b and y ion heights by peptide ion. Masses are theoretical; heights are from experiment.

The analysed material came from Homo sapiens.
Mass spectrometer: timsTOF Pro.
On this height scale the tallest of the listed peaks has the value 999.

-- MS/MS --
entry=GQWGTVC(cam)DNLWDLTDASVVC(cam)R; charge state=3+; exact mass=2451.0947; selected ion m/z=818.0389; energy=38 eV
# ProductMz|intensity|label
335.150|595|y2
372.167|999|b3
429.188|595|b4
434.218|404|y3
530.236|595|b5
533.286|484|y4
620.318|864|y5
629.304|698|b6
691.356|555|y6
789.335|626|b7
806.383|365|y7
904.362|325|b8
907.430|864|y8
1018.405|611|b9
1020.514|396|y9
1131.489|436|b10
1135.541|285|y10
1317.568|270|b11
1321.620|404|y11

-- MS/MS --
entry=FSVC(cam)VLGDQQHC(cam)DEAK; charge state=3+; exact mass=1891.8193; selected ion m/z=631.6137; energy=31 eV
# ProductMz|intensity|label
218.150|122|y2
235.108|216|b2
334.176|95|b3
347.193|119|y3
380.158|107|y6²⁺
462.219|112|y4
494.207|289|b4
508.217|134|y8²⁺
565.730|146|y9²⁺
593.275|92|b5
594.241|690|y10²⁺
622.250|280|y5
650.783|408|y11²⁺
700.317|768|y12²⁺
706.359|105|b6
759.309|388|y6
763.381|93|b7
773.824|112|b13²⁺
780.333|999|y13²⁺
829.867|408|y14²⁺
873.383|195|y15²⁺
873.864|127|b15²⁺
887.368|184|y7
1015.426|67|y8
1130.453|82|y9
1187.475|332|y10
1300.559|131|y11
1399.627|60|y12
1559.658|24|y13

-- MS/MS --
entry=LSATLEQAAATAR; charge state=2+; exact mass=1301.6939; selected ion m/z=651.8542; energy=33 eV
# ProductMz|intensity|label
272.160|282|b3
347.204|233|y3
373.208|326|b4
418.241|555|y4
486.292|245|b5
489.278|412|y5
560.315|820|y6
615.335|214|b6
688.374|999|y7
743.393|201|b7
817.416|606|y8
885.468|243|b9
930.500|329|y9
956.505|302|b10
1031.548|174|y10
1102.585|184|y11
1189.617|74|y12